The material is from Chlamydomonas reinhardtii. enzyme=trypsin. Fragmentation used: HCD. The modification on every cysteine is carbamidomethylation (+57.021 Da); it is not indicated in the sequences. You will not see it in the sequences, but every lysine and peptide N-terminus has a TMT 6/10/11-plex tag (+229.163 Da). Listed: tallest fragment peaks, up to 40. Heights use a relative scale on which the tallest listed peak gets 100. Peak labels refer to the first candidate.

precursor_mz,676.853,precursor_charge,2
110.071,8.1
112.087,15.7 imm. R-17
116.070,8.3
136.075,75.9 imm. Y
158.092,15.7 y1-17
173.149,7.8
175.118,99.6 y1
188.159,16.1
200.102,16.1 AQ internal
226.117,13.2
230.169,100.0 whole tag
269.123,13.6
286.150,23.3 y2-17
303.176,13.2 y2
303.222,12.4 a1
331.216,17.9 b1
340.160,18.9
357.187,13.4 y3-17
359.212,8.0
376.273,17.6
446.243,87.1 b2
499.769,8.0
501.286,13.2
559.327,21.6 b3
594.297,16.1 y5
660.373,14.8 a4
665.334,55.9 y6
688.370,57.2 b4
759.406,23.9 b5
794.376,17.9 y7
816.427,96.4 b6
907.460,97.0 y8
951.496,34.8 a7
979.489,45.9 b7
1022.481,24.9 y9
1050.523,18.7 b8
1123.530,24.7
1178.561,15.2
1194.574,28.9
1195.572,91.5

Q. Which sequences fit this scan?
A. TDLEAGYAQR (prob. 0.99)

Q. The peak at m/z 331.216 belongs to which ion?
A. For m/z 331.216, the assignment is b1: the first residue (T), charge 1+.